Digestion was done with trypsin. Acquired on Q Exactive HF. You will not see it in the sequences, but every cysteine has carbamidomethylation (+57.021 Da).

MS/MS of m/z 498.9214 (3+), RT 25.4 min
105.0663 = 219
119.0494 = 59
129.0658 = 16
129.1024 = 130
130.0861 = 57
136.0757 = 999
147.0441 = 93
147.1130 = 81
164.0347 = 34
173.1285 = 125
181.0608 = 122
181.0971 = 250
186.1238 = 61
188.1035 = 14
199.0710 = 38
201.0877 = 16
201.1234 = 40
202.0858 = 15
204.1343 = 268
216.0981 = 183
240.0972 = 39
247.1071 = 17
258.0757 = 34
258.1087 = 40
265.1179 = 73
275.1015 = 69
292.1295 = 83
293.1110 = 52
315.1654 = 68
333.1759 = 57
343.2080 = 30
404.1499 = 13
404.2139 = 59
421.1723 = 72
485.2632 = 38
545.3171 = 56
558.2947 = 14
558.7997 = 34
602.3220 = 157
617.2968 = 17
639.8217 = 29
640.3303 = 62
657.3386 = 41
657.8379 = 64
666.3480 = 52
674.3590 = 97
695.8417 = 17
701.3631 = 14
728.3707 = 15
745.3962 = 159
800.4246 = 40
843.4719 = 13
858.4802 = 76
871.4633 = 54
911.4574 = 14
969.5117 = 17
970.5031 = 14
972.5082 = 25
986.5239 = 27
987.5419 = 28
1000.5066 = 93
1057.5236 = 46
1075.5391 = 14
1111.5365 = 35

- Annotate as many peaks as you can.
  147.1130	y1 +K
204.1343	y2 +G
333.1759	y3 +E
404.2139	y4 +A
558.7997	y10^2
602.3220	y11^2 +S
666.3480	y12^2 +Q
292.1295	b2 +YQ
129.1024	y1-18
130.0861	y1-17
186.1238	y2-18
315.1654	y3-18
871.4633	y8-18
657.3386	y12-18^2
657.8379	y12-17^2
275.1015	b2-17
173.1285	SI-28 internal
201.0877	AE internal
201.1234	SI internal
240.0972	AEG-18 internal
258.1087	AEG internal
136.0757	imm Y

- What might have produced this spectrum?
  YQSINRETVAEGK
Assignment confidence: very strong, 99%
Likely also present: SQYEQLAEQNRK, 3+, precursor 498.58. Ions: b2 216.0981, y4 545.3171, y5 674.3590, y6 745.3962, y7 858.4802